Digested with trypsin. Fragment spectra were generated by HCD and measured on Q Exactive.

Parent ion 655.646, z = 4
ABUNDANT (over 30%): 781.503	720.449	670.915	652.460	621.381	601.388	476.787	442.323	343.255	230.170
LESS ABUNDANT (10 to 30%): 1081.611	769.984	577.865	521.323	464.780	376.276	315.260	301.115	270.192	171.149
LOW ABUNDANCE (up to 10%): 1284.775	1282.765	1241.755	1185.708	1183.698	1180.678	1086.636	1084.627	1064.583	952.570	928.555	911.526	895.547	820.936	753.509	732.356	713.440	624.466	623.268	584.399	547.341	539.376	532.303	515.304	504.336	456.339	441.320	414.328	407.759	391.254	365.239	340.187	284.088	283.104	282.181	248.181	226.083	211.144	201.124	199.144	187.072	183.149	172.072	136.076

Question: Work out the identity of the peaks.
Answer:
y_1 376.276
y_3 504.336
y_4 601.388
y_6++ 407.759
y_7 928.555
y_7++ 464.780
y_8++ 521.323
y_9++ 577.865
y_10 1241.755
y_10++ 621.381
y_11++ 670.915
y_12++ 720.449
y_13++ 769.984
b_1 343.255
b_2 442.323
b_3 539.376
b_4 652.460
b_5 781.503
b_6 895.547
b_7 952.570
b_8 1081.611
b_9 1180.678
y_7-NH3 911.526
b_8-NH3 1064.583
a_1 315.260
a_2 414.328
a_4 624.466
a_5 753.509
int. VV-CO 171.149
int. NG 172.072
int. PL-CO 183.149
int. GE 187.072
int. VV 199.144
int. SL 201.124
int. PL 211.144
int. ENG-H2O 283.104
int. ENG 301.115
int. PLE 340.187
tag ion 230.170

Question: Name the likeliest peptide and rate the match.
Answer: [TMT6plex]-IVPLENGEVVVSLINGRPGAK[TMT6plex] [very high]

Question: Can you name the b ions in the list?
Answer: b1, b2, b3, b4, b5, b6, b7, b8 and b9.

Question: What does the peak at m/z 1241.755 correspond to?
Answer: The peak at m/z 1241.755 comes from y_10, that is, the last 10 residues (SLINGRPGAK), charge 1+.

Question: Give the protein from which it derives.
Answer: Laminin subunit alpha-3 (LAMA3, Q16787), residues 221 to 241.

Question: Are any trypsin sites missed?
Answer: None were missed.